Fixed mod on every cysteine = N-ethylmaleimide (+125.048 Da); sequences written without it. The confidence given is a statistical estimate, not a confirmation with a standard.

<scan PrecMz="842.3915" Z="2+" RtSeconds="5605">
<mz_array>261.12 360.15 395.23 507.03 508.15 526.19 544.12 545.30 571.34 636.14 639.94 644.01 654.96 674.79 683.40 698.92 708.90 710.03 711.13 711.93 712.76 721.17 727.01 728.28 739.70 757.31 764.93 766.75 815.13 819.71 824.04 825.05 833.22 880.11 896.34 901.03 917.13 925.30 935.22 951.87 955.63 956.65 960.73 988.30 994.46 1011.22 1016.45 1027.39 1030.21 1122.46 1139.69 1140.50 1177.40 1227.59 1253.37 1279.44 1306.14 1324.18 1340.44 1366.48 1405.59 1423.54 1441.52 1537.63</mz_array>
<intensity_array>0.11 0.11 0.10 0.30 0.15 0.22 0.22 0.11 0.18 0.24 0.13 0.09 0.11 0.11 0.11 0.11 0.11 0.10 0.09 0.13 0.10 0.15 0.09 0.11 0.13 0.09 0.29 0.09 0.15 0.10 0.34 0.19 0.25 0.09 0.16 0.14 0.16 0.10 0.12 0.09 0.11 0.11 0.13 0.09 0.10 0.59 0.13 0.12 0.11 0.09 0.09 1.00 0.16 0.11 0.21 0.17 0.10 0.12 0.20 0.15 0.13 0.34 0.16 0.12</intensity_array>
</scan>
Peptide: ELTSLEDMEEFVNK
Probability correct: 99%
Lower-ranked matches: n/a
Intensity explained: 46%; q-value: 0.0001
Fragment assignments:
- y(9), 1140.50
- y(8), 1011.22
- b(12), 1423.54
- y(4), 507.03
- precursor-H2O^2, 833.22
- y(5), 636.14
- b(5)-H2O, 526.19
- b(5), 544.12
- y(10), 1253.37
- y(11), 1340.44
- b(10), 1177.40
- y(7), 896.34
- y(12), 1441.52
- y(12)^2, 721.17
- b(12)-H2O, 1405.59
- b(13) or y(13)-NH3, 1537.63
- y(2), 261.12
- y(3), 360.15
- b(9)-H2O, 1030.21

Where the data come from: The proteins had been digested by trypsin. Mass spectrometer: Orbitrap Fusion Lumos. Fragmentation method: CID. Fragment m/z values are accurate only to about 0.5.